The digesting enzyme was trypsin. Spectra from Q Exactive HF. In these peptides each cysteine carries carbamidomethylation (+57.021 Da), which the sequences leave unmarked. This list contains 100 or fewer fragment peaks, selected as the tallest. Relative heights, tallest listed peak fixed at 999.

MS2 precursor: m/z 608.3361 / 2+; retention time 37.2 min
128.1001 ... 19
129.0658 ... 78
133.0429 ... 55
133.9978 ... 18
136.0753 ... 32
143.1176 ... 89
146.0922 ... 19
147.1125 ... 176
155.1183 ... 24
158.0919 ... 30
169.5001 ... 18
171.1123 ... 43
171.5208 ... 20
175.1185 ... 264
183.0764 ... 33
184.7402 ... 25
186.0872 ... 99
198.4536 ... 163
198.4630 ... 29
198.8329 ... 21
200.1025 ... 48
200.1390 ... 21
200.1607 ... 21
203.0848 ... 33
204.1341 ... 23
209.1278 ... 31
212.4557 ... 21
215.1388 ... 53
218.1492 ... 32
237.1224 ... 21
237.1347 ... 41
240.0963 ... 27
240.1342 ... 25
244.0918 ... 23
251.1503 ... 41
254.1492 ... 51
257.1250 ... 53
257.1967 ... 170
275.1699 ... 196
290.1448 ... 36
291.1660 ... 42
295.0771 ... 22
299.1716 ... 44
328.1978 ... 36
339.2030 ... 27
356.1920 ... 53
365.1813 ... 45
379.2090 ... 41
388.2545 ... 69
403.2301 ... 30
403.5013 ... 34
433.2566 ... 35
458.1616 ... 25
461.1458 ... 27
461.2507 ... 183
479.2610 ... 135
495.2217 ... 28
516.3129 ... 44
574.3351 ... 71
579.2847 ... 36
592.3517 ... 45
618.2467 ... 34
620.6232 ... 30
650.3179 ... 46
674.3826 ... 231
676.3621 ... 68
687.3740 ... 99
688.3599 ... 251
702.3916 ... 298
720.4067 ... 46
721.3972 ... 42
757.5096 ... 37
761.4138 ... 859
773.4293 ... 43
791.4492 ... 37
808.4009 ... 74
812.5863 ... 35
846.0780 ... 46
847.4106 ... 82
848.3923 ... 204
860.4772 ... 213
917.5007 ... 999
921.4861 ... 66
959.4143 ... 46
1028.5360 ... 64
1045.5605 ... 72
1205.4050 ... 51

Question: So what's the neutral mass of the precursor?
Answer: The m/z less the proton mass (1.00728), all multiplied by 2, is 1214.658 Da.

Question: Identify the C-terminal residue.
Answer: R, arginine.

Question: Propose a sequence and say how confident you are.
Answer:
  VAQGVSGTIIDR	0.99

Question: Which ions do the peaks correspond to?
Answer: 917.5007 (y9), 761.4138 (y7), 175.1185 (y1), 674.3826 (y6), 860.4772 (y8), 186.0872 (int QG), 143.1176 (a2), 1045.5605 (y10), 1028.5360 (y10-NH3), 356.1920 (b4), 257.1250 (int AQG), 215.1388 (int TI), 200.1025 (int AQ), 516.3129 (y4), 299.1716 (b3), 171.1123 (b2), 290.1448 (y2), 328.1978 (a4), 158.0919 (y1-NH3), 403.2301 (y3)